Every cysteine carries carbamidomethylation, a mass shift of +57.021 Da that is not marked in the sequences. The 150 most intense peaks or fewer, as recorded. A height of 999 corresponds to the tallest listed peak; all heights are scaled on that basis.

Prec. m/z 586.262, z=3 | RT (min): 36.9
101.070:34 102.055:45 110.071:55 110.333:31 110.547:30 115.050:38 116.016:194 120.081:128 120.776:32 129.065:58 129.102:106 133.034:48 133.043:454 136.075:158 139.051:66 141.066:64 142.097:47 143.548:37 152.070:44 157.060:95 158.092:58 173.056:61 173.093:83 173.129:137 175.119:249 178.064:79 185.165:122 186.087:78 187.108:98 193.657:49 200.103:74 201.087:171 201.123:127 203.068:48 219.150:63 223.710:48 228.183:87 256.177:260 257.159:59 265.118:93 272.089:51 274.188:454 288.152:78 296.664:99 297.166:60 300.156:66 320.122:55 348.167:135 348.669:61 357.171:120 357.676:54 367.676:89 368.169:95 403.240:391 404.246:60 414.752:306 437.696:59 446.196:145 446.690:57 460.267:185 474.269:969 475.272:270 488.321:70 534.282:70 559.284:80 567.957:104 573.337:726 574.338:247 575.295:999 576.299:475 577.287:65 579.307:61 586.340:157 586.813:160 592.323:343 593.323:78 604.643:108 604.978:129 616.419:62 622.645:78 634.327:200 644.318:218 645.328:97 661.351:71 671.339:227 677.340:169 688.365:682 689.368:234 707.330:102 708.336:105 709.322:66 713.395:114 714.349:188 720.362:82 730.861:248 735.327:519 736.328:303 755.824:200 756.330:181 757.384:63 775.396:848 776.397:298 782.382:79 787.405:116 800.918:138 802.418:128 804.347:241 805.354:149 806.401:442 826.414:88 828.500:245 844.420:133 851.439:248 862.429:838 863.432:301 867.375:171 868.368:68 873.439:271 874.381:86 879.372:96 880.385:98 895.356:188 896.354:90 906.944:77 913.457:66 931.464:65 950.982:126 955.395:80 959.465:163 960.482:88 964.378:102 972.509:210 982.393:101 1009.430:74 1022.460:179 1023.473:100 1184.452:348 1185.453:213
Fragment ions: 175.119: y(1) | 274.188: y(2) | 474.269: y(4) | 573.337: y(5) | 688.365: y(6) | 775.396: y(7) | 862.429: y(8) | 1022.460: y(9) | 256.177: b(2) | 460.267: b(4) | 575.295: b(5) | 288.152: b(5)^2 | 735.327: b(6) | 368.169: b(6)^2 | 895.356: b(7) | 982.393: b(8) | 1184.452: b(10) | 158.092: y(1)-NH3 | 257.159: y(2)-NH3 | 671.339: y(6)-NH3 | 757.384: y(7)-H2O | 844.420: y(8)-H2O | 120.081: b(2)-NH3^2 | 964.378: b(8)-H2O | 228.183: a(2) | 707.330: a(6) | 173.056: internal-GD | 173.093: internal-AE-CO | 201.087: internal-AE | 203.068: internal-SD | 300.156: internal-VAE | 102.055: imm E | 133.043: imm C(cam) | 475.272: y(4) isotope | 574.338: y(5) isotope | 576.299: b(5) isotope | 689.368: y(6) isotope | 736.328: b(6) isotope | 776.397: y(7) isotope | 863.432: y(8) isotope | 896.354: b(7) isotope | 1185.453: b(10) isotope
Likeliest peptide: RVFGDCCSSDVAEVR
Estimated confidence: firm, 99%
Modifications: only the fixed ones; Elemental formula: C70H113N23O26S2; Monoisotopic mass: 1755.7669 Da; Backbone bonds with an ion: 11 of 14
Further peaks fit a co-eluting peptide: GGAEEAQTGEKEEAEPDKLLSR [z=4] - 115.050: b(2) | 186.087: b(3) | 488.321: y(4) | 616.419: y(5) | 828.500: y(7)

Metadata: Source organism: Toxoplasma gondii ME49. Sample details: strain: ME49; extract: in-gel tryptic digest. Proteins were subjected to digestion with trypsin. Instrument: Orbitrap Eclipse.